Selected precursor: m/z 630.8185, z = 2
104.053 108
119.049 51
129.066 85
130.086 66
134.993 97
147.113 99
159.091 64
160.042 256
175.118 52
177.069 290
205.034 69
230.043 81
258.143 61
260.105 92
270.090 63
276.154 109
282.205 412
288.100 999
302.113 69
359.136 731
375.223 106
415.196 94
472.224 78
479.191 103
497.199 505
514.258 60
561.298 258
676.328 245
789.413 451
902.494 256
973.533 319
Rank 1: [Formyl]-MQALLDWVEK
Confidence in the match: probable, 90%
Could also be: n/a
PTMs: formylation on the N-terminus
Mass error: +0.3 ppm
Backbone bonds with an ion: 9 of 9
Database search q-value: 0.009
Protein: Cytochrome b (VC_0574, Q9KUE7)
Residues: 1-10
Observed mass: 1259.622 Da
Explained peaks: [(104.053, "imm(M)"), (130.086, "y1-17"), (147.113, "y1"), (159.091, "imm(W)"), (160.042, "b1"), (258.143, "y2-18"), (260.105, "a2"), (270.090, "b2-18"), (276.154, "y2"), (288.100, "b2"), (302.113, "internal DW"), (359.136, "b3"), (375.223, "y3"), (415.196, "internal LDW"), (472.224, "b4"), (561.298, "y4"), (676.328, "y5"), (789.413, "y6"), (902.494, "y7"), (973.533, "y8")]

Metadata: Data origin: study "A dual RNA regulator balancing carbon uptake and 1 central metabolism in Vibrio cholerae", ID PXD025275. Sample origin: Vibrio cholerae O1 biovar El Tor str. N16961. Protein cleavage by trypsin. Instrument and fragmentation method: Q Exactive Plus, HCD.